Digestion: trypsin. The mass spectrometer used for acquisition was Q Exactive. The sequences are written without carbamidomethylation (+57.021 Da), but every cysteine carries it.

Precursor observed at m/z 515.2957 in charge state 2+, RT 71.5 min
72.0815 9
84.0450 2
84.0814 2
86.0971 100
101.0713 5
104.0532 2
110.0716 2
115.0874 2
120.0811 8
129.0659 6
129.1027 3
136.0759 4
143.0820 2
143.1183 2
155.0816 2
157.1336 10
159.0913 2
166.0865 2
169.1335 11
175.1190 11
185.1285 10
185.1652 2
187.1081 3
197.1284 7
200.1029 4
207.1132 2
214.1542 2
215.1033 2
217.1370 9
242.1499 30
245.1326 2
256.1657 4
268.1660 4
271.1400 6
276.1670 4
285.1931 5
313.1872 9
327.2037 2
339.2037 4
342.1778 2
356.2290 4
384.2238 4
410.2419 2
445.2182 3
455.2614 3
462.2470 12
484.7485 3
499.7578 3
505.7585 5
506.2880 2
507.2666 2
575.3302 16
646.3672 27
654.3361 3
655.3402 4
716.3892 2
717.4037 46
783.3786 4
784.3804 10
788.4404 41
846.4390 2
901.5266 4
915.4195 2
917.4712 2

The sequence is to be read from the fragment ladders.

The 2+ precursor at m/z 515.2957 corresponds to a neutral mass of 1028.577 Da.

y ions, from the C-terminus, starting at water plus a proton (19.018):
y1 175.1190: +156.1012 = R
y2 276.1670: +101.0480 = T
y3 462.2470: +186.0800 = W
y4 575.3302: +113.0832 = L/I
y5 646.3672: +71.0370 = A
y6 717.4037: +71.0365 = A
y7 788.4404: +71.0367 = A
y8 901.5266: +113.0862 = L/I
From the final y ion to the whole peptide (MH+): 128.06 = a gap that fits Q, or A + G (order open)

b ladder (N-terminus first), start = proton (1.007):
b(n) 129.0659: +128.0586 = a gap that fits Q, or A + G (order open)
b(n) 242.1499: +113.0840 = L/I
b(n) 313.1872: +71.0373 = A
b(n) 384.2238: +71.0366 = A
b(n) 455.2614: +71.0376 = A

What the steps support is <128.0586>LAAALWTR; they leave the rest open. Any L could be I.

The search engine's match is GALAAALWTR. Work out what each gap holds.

The gap of 128.0586 is GA, calculated 128.059.
The peptide's calculated mass is 1028.577 Da.

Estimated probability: 0.99
Fragment ions: y1 (175.1190) | y2 (276.1670) | y3 (462.2470) | y4 (575.3302) | y5 (646.3672) | y6 (717.4037) | y7 (788.4404) | y8 (901.5266) | b2 (129.0659) | b3 (242.1499) | b4 (313.1872) | b5 (384.2238) | b6 (455.2614) | y3-NH3 (445.2182) | a2 (101.0713) | a3 (214.1542) | a4 (285.1931) | a5 (356.2290) | precursor-H2O++ (506.2880) | internal-AA-CO (115.0874) | internal-AA (143.0820) | internal-AL-CO (157.1336) | internal-AL (185.1285) | internal-ALA (256.1657) | internal-ALAA (327.2037) | immonium L/I (86.0971) | immonium W (159.0913)